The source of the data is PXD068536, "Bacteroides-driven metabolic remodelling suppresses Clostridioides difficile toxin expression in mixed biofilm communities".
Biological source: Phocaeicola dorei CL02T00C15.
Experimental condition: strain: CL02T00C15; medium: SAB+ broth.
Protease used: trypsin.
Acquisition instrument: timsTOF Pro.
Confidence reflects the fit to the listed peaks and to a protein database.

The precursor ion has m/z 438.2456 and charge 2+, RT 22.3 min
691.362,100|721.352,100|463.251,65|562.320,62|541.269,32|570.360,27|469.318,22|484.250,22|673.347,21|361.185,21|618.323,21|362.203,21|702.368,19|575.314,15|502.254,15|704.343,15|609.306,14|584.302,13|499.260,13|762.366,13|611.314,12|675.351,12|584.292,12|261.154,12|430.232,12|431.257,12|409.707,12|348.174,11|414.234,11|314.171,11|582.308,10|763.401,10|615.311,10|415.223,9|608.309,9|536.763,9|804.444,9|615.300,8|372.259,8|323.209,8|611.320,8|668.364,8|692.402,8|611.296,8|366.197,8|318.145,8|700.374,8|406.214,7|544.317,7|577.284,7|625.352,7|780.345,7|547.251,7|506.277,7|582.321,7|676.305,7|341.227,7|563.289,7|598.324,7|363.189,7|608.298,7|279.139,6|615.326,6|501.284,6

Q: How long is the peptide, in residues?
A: 8 residues.

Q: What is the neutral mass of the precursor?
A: The value is 874.477 Da, the product of (m/z − 1.00728) and 2.

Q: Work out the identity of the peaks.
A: 261.154 [y2], 362.203 [y3], 463.251 [y4], 562.320 [y5], 691.362 [y6], 804.444 [y7], 314.171 [b3], 673.347 [y6-H2O]

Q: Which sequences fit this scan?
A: {"ALEVTTNK": "99%"}

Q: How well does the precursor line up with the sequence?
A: Against the calculated m/z of 438.2453, the error is +0.7 ppm.

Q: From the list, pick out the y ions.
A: y2, y3, y4, y5, y6 and y7.

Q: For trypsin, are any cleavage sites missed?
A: It has none.